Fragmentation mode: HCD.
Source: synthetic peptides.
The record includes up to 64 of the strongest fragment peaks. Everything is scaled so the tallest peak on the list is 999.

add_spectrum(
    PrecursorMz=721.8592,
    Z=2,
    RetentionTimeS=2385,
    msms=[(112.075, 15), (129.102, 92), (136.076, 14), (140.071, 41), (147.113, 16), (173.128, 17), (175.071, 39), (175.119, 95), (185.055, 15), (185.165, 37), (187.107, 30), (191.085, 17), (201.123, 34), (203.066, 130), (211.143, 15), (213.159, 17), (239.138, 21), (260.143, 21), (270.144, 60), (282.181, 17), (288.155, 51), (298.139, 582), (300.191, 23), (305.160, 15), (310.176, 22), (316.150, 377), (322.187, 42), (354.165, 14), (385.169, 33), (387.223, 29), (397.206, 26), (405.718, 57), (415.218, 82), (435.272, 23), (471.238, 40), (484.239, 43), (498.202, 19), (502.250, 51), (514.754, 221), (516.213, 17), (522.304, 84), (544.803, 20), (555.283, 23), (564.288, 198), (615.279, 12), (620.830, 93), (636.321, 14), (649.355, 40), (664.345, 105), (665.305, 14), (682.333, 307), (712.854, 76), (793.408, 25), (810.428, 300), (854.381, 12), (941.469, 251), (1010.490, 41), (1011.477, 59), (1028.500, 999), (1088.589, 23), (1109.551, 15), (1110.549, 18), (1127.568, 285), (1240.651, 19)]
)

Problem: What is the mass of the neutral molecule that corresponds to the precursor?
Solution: In daltons, 1441.704, from (m/z − 1.00728) × 2.

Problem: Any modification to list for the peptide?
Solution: Yep: carbamidomethylation on C8.

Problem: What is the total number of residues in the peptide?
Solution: It has 12 residues.

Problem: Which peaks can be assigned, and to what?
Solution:
175.119 → y1
322.187 → y2
435.272 → y3
522.304 → y4
682.333 → y5
810.428 → y6
405.718 → y6(2+)
941.469 → y7
471.238 → y7(2+)
1028.500 → y8
514.754 → y8(2+)
1127.568 → y9
564.288 → y9(2+)
1240.651 → y10
620.830 → y10(2+)
664.345 → y11(2+)
203.066 → b2
316.150 → b3
415.218 → b4
502.250 → b5
305.160 → y2-17
665.305 → y5-17
793.408 → y6-17
1010.490 → y8-18
1011.477 → y8-17
1109.551 → y9-18
1110.549 → y9-17
555.283 → y9-18(2+)
185.055 → b2-18
298.139 → b3-18
397.206 → b4-18
484.239 → b5-18
615.279 → b6-18
175.071 → a2
288.155 → a3
387.223 → a4
712.854 → precursor-18(2+)
173.128 → SL-28 internal
185.165 → LV-28 internal
187.107 → VS internal
201.123 → SL internal
213.159 → LV internal
260.143 → MK internal
282.181 → SLV-18 internal
300.191 → SLV internal

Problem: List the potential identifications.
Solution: DSLVSMKC(cam)SLFR
Certainty: very strong, 99%